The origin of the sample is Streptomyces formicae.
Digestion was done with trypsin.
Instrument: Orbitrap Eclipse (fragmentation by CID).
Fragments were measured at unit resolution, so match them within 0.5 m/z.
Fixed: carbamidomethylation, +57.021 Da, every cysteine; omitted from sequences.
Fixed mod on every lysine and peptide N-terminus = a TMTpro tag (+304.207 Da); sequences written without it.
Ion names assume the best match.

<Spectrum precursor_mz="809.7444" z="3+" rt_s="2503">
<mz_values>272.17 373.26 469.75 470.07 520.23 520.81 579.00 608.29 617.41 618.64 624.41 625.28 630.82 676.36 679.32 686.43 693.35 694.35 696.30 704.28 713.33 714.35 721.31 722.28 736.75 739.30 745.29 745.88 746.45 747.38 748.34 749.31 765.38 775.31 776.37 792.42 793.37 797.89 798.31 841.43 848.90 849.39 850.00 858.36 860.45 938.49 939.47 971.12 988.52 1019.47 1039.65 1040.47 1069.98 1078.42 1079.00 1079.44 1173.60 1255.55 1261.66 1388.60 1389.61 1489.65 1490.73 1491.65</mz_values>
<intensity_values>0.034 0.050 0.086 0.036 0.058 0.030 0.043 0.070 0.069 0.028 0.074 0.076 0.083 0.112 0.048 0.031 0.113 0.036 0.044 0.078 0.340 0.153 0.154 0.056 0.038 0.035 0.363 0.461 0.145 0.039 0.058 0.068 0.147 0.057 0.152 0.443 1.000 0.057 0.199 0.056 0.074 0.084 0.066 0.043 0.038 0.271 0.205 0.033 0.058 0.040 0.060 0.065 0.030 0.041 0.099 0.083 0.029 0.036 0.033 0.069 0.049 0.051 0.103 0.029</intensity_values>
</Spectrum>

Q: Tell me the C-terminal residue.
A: Arginine (R)

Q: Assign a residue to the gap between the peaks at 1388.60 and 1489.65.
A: Spacing 101.05 -> threonine (T), residue mass 101.05.

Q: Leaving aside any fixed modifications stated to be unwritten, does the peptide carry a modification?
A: None.

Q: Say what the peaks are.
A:
272.17	y(2) +PR
373.26	y(3) +T
713.33	y(6) +PQD
938.49	y(8) +PQ
469.75	y(8)^2+
1039.65	y(9) +T
520.23	y(9)^2+
617.41	b(3) +QAI
860.45	b(6) +EGG
988.52	b(7) +Q
1173.60	b(9) +GQ
630.82	b(10)^2+ +S
1388.60	b(11) +Q
1489.65	b(12) +T
745.88	b(12)^2+
1079.00	b(18)^2+
696.30	y(6)-17
848.90	b(14)-18^2+
714.35	y(6) isotope
939.47	y(8) isotope
1389.61	b(11) isotope

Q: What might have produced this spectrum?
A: QAIEGGQGQSQTPQPQDTPR - 99%

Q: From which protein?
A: PspA/IM30 family protein (KY5_2152c, A0A291Q5U6), residues 237 to 256.

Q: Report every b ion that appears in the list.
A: b3, b6, b7, b9, b10, b11, b12 and b18.

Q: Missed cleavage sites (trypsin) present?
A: No missed cleavages.